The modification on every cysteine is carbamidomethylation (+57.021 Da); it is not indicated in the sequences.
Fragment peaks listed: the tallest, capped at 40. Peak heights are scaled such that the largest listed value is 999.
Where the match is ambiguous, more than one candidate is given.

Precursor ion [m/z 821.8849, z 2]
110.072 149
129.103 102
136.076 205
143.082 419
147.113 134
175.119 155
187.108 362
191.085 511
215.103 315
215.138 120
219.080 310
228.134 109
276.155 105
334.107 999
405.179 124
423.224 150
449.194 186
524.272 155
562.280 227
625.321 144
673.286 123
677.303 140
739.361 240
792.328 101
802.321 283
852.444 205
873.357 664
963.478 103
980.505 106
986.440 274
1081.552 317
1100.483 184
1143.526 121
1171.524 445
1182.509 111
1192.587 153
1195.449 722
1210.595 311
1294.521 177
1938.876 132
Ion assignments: 129.103 y1-H2O, 147.113 y1, 191.085 a2, 219.080 b2, 276.155 y2, 334.107 b3, 423.224 y3, 524.272 y4, 625.321 y5, 739.361 y6, 852.444 y7, 963.478 y8-NH3, 980.505 y8, 1081.552 y9, 1192.587 y10-H2O, 1210.595 y10
Best match: SMDVETQLNTTFEK
Conf.: 0.99
Mods: none; Elemental formula: C69H111N17O27S; Theoretical neutral mass: 1641.7556 Da; Explained intensity: 41%; Backbone bonds with an ion: 12 of 13; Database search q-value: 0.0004; Observed mass: 1641.755 Da; Order not shown by the fragments: S1-M2

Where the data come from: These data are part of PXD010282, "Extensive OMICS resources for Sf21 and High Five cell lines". The study covers Spodoptera frugiperda and Trichoplusia ni. Sample conditions: strain: Sf21; material: cells; extract: tryptic peptides, high pH reversed-phase prefractionated; method: MaxQuant Andromeda peak list, HCD FTMS. The proteins were cleaved with trypsin. Multiply charged fragments may be listed at their singly charged m/z, since the data were charge-deconvoluted.